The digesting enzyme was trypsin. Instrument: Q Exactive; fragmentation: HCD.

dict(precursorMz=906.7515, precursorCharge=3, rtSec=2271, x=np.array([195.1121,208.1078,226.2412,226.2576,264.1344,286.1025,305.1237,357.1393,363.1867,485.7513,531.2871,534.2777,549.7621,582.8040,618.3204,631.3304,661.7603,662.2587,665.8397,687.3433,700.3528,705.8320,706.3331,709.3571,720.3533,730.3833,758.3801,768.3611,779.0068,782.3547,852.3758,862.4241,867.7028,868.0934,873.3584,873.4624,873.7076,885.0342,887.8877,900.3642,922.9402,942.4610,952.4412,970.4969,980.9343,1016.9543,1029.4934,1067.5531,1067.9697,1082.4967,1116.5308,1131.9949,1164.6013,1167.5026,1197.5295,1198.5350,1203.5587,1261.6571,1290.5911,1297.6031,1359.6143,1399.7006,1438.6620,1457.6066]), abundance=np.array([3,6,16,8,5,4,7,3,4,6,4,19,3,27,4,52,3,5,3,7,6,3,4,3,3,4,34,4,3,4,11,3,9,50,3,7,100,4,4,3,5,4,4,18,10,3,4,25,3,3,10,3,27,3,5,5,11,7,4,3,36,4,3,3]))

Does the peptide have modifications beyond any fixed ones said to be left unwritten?
Yes. To be listed: phosphorylation on S15.

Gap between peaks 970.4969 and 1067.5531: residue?
Here the gap is 97.0562, a match for proline (P) with its residue mass of 97.0528.

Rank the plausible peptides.
RAEATSAAPSSSSSS[+79.9663]PPPPPSASGPTTR [0.98]

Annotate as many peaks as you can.
* 195.1121 = internal PP
* 485.7513 = y10++
* 531.2871 = y5
* 534.2777 = y11++
* 549.7621 = b12-H2O++
* 582.8040 = y12++
* 618.3204 = y6
* 631.3304 = y13++
* 665.8397 = y14-H3PO4++
* 687.3433 = b7
* 705.8320 = y14-H2O++
* 706.3331 = y14-H2O++ isotope
* 709.3571 = y15-H3PO4++
* 730.3833 = a8
* 758.3801 = b8
* 922.9402 = b20-H3PO4++
* 942.4610 = b10
* 970.4969 = y10
* 980.9343 = y20++
* 1029.4934 = b11
* 1067.5531 = y11
* 1116.5308 = b12
* 1164.6013 = y12
* 1203.5587 = b13
* 1261.6571 = y13
* 1290.5911 = b14
* 1359.6143 = b15-H3PO4

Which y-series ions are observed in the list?
y5, y6, y10, y11, y12, y13 and y20.